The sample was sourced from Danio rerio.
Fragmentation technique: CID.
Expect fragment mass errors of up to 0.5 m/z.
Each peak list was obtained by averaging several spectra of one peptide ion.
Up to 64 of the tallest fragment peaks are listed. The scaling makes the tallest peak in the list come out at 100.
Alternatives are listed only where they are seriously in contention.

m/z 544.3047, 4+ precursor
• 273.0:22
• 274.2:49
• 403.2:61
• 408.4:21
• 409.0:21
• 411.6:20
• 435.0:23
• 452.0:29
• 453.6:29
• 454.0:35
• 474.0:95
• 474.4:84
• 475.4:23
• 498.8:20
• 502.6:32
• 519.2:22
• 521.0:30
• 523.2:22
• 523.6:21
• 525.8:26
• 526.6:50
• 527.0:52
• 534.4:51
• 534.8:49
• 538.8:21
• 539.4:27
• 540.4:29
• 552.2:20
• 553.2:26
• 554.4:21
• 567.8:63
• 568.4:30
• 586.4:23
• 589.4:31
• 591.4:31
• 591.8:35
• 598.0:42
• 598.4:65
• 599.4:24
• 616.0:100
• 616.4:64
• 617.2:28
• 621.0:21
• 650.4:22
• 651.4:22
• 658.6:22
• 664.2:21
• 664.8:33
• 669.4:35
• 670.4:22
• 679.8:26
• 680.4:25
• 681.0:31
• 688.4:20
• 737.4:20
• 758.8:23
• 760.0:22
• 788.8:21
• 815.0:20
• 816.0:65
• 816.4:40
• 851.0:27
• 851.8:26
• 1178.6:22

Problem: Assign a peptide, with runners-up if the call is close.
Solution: ALQEGVAFQYAKPLLAAEVR
Certainty: almost certain

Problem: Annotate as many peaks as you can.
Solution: y11 2+ (616.0); y4 (474.0); b6 (598.4); y3 (403.2); y10 2+ (534.4); y14 3+ (526.6); y2 (274.2); b8 (816.4); b7 (669.4); y13 3+ (502.6); b16 2+ (851.0); y12 2+ (679.8); b6 13C (599.4); b14 2+ (758.8); y8 2+ (435.0); b11 (1178.6); b7-H2O (651.4); y18 3+ (664.2); y14 2+ (788.8); y9 2+ (498.8)

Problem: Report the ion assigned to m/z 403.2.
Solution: The signal at m/z 403.2 corresponds to y3, namely the last 3 residues (EVR), charge 1+.

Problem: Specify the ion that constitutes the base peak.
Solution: The peak at m/z 616.0 is assigned to y11 2+, which represents the last 11 residues (YAKPLLAAEVR), charge 2+.

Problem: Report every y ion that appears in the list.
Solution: y2, y3, y4, y8, y9, y10, y11, y12, y13, y14 and y18.

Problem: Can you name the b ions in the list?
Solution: b6, b7, b8, b11, b14 and b16.